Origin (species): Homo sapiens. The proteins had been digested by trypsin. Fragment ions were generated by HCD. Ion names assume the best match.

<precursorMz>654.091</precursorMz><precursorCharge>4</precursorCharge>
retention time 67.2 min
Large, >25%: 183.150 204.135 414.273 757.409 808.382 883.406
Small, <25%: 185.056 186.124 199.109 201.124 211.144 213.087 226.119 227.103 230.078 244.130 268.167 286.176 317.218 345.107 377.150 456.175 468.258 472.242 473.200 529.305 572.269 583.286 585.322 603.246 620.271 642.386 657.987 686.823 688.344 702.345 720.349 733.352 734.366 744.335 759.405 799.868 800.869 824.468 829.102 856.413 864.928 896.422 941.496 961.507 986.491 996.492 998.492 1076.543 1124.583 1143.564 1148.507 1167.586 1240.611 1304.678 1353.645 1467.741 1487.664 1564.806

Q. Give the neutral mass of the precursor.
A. The m/z less the proton mass (1.00728), all multiplied by 4, is 2612.335 Da.

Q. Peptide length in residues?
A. 22 residues in total.

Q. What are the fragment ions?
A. 204.135 [y2 +GK]; 317.218 [y3 +I]; 414.273 [y4 +P]; 529.305 [y5 +D]; 642.386 [y6 +L]; 757.409 [y7 +D]; 829.102 [y21+++]; 244.130 [b2 +KD]; 473.200 [b4 +ND]; 620.271 [b5 +F]; 733.352 [b6 +I]; 896.422 [b7 +Y]; 1148.507 [b9 +HD]; 702.345 [b11++ +RV]; 808.382 [b13++ +PD]; 864.928 [b14++ +L]; 986.491 [b16++ +KD]; 657.987 [b16+++]; 186.124 [y2-H2O]; 226.119 [b2-H2O]; 227.103 [b2-NH3]; 456.175 [b4-NH3]; 603.246 [b5-NH3]; 799.868 [b13-NH3++]; 856.413 [b14-NH3++]; 183.150 [internal PI-CO]; 211.144 [internal PI]; 213.087 [internal PD]; 230.078 [internal DN]; 268.167 [internal PIG]; 345.107 [internal DND]; 377.150 [internal NDF]; 468.258 [internal DRVP]; 472.242 [internal DLKD]

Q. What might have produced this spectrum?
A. KDNDFIYHDRVPDLKDLDPIGK
Certainty: 99%